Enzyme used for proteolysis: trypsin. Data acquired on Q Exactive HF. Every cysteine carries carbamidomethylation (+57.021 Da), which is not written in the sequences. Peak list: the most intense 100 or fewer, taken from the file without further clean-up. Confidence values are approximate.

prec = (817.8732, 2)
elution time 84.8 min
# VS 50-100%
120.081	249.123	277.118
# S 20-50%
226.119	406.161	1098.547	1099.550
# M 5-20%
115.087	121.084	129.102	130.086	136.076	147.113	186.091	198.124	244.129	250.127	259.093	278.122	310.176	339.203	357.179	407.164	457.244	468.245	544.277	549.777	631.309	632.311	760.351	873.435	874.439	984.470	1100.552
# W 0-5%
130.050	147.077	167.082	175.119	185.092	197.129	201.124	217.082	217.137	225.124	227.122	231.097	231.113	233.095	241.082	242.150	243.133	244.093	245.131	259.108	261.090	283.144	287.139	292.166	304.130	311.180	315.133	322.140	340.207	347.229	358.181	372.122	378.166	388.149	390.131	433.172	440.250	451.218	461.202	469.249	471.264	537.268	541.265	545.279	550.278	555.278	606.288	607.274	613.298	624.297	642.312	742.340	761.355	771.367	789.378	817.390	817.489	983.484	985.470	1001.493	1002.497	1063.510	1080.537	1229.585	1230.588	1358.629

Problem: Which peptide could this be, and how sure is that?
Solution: FEEMPQLESSFYK [confident]

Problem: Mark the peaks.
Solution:
120.08,imm F
121.08,imm F iso1
129.10,y1-18
130.09,y1-17
136.08,imm Y
147.11,y1
198.12,int(PQ-28)
217.08,int(ES)
225.12,int(LE-18)
226.12,int(PQ)
227.12,int(PQ) iso1
231.10,int(EE-28)
233.10,int(EM-28)
241.08,int(EE-18)
242.15,int(QL)
243.13,int(LE)
249.12,a2
250.13,a2 iso1
259.09,int(EE)
259.11,b2-18
261.09,int(EM)
277.12,b2
278.12,b2 iso1
292.17,y2-18
304.13,int(SSF-18)
310.18,y2
311.18,y2 iso1
322.14,int(SSF)
339.20,int(PQL)
340.21,int(PQL) iso1
372.12,int(EEM-18)
378.17,a3
388.15,b3-18
390.13,int(EEM)
406.16,b3
407.16,b3 iso1
457.24,y3
468.25,int(PQLE)
469.25,int(PQLE) iso1
541.27,y9-17^2+
544.28,y4
545.28,y4 iso1
549.78,y9^2+
550.28,y9^2+ iso1
555.28,int(PQLES)
606.29,y10-18^2+
613.30,y5-18
631.31,y5
632.31,y5 iso1
642.31,int(PQLESS)
742.34,y6-18
760.35,y6
761.36,y6 iso1
873.44,y7
874.44,y7 iso1
983.48,y8-18
984.47,y8-17
985.47,y8-17 iso1
1001.49,y8
1002.50,y8 iso1
1080.54,y9-18
1098.55,y9
1099.55,y9 iso1
1100.55,y9 iso2
1229.59,y10
1230.59,y10 iso1
1358.63,y11

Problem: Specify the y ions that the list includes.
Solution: y1, y2, y3, y4, y5, y6, y7, y8, y9, y10 and y11.

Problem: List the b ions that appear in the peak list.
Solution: b2 and b3.

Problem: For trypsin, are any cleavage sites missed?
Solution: It has none.